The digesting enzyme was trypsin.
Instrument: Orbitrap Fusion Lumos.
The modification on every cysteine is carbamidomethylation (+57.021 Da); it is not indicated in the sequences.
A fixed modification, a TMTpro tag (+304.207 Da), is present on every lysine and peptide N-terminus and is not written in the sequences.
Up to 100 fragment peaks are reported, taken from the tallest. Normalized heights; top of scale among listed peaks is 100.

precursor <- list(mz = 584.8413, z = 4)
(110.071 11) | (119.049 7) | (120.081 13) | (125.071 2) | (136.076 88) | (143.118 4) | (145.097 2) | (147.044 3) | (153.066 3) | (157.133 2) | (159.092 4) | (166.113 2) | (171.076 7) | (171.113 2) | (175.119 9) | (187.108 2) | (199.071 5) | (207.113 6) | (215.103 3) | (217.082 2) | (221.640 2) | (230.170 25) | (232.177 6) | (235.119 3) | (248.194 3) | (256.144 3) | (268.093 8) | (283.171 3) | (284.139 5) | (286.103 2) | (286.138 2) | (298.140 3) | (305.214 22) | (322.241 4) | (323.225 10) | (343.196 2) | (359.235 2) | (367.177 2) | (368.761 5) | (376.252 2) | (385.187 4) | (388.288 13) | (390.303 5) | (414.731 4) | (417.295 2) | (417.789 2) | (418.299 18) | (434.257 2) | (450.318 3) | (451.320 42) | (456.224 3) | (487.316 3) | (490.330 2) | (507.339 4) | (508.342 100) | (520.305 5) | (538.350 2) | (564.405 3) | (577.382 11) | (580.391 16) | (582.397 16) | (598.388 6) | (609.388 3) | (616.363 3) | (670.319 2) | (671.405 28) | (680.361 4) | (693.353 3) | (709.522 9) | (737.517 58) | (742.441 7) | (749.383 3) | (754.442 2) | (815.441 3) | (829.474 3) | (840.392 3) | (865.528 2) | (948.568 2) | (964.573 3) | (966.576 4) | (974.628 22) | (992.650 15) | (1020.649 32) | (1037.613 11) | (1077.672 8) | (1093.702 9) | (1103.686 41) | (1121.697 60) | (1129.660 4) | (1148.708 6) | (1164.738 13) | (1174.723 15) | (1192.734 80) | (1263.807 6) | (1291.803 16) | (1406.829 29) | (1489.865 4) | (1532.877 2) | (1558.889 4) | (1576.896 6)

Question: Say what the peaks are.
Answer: 451.320 is y1, 508.342 is y2, 671.405 is y3, 742.441 is y4, 829.474 is y5, 737.517 is b1, 417.789 is b2++, 1020.649 is b3, 1121.697 is b4, 1192.734 is b5, 1291.803 is b6, 1406.829 is b7, 754.442 is b8++, 490.330 is y2-H2O, 1103.686 is b4-H2O, 1174.723 is b5-H2O, 1489.865 is b8-H2O, 1576.896 is b9-H2O, 709.522 is a1, 992.650 is a3, 1093.702 is a4, 1164.738 is a5, 1263.807 is a6, 143.118 is int(AV-CO), 171.113 is int(AV), 187.108 is int(VD-CO), 199.071 is int(DT-H2O), 215.103 is int(VD), 217.082 is int(DT), 256.144 is int(PW-CO), 284.139 is int(PW), 286.138 is int(AVD), 367.177 is int(PWT-H2O), 385.187 is int(PWT), 456.224 is int(PWTA), 670.319 is int(PWTAVD), 136.076 is immonium Y, 159.092 is immonium W, 305.214 is intact tag

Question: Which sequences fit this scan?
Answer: KPWTAVDTSAYGK
Estimated confidence: confident, 99%
Lower-ranked matches: none close

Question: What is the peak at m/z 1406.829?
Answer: m/z 1406.829 corresponds to b7, i.e. the first 7 residues (KPWTAVD), charge 1+.

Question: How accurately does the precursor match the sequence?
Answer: Error in ppm: +0.1 (calculated m/z 584.8412).